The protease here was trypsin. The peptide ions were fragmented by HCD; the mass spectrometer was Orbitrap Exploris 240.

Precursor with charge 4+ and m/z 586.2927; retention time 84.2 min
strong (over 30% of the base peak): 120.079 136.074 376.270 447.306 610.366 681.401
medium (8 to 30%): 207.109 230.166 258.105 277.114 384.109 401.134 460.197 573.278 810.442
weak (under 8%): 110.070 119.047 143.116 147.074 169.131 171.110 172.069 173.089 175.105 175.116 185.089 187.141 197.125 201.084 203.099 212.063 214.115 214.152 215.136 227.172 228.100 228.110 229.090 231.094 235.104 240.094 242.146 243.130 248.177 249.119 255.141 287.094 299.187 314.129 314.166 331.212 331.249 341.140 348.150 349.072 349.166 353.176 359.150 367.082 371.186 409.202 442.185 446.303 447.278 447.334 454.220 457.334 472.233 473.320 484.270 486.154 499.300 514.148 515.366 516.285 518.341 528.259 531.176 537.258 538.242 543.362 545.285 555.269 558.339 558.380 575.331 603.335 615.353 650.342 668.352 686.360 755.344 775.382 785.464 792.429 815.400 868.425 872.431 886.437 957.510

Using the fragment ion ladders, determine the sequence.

Precursor at m/z 586.2927 and 4+, hence neutral mass 2341.142 Da.

y ions in order from the C-terminus, measured from water plus a proton (19.018):
y1 376.270: +357.252 = K(+229.16)
y2 447.306: +71.036 = A
y3 610.366: +163.060 = Y
y4 681.401: +71.035 = A
y5 810.442: +129.041 = E
y6 957.510: +147.068 = F
Step from the final y ion to the whole peptide (MH+): 1384.64 = a gap, left open

b ladder (N-terminus first), start = proton (1.007):
b2 203.099: +202.092 = a gap, perhaps A + M, or T + T
b4 460.197: +257.098 = a gap, perhaps A + W, or C(+57.02) + P, or E + Q
b5 573.278: +113.081 = L/I
b6 686.360: +113.082 = L/I
b7 815.400: +129.040 = E
b8 886.437: +71.037 = A

Across the two ladders, b 886.437 to the complement of y 957.510: 499.21 = a gap, left open

That gives {202.092}{257.098}LLEA{499.21}FEAYAK[TMT6plex]; these steps do not settle the rest. L stands for leucine or isoleucine, which have the same mass.

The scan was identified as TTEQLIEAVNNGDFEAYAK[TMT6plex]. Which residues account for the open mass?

Gap 202.092 -> TT (202.095)
Gap 257.098 -> EQ (257.101)
Gap 499.21 -> VNNGD (499.203)
Whole peptide: calculated 2341.164 Da, measured 2341.142.

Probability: 0.99
Annotation: 120.079 is immonium F, 136.074 is immonium Y, 143.116 is int AV-CO, 171.110 is int AV, 172.069 is int NG, 173.089 is int EA-CO, 175.105 is a2, 185.089 is b2-H2O, 201.084 is int EA, 203.099 is b2, 207.109 is int AY-CO, 214.115 is int VN, 214.152 is int QL-CO, 215.136 is int IE-CO, 227.172 is int LI, 229.090 is int NN, 230.166 is tag ion, 231.094 is int TE, 235.104 is int AY, 240.094 is int EQ-H2O, 242.146 is int QL, 243.130 is int IE, 249.119 is int FE-CO, 258.105 is int EQ, 277.114 is int FE, 287.094 is int NGD, 314.129 is b3-H2O, 314.166 is int IEA, 341.140 is int TEQ-H2O, 348.150 is int FEA, 353.176 is int EQL-H2O, 359.150 is int TEQ, 371.186 is int EQL, 376.270 is y1, 401.134 is int NNGD, 442.185 is b4-H2O, 447.306 is y2, 460.197 is b4, 472.233 is int TEQL, 484.270 is int EQLI, 528.259 is y7-NH3^2, 545.285 is a5, 555.269 is b5-H2O, 573.278 is b5, 610.366 is y3, 668.352 is b6-H2O, 681.401 is y4, 686.360 is b6, 792.429 is y5-H2O, 810.442 is y5, 815.400 is b7, 868.425 is b8-H2O, 886.437 is b8, 957.510 is y6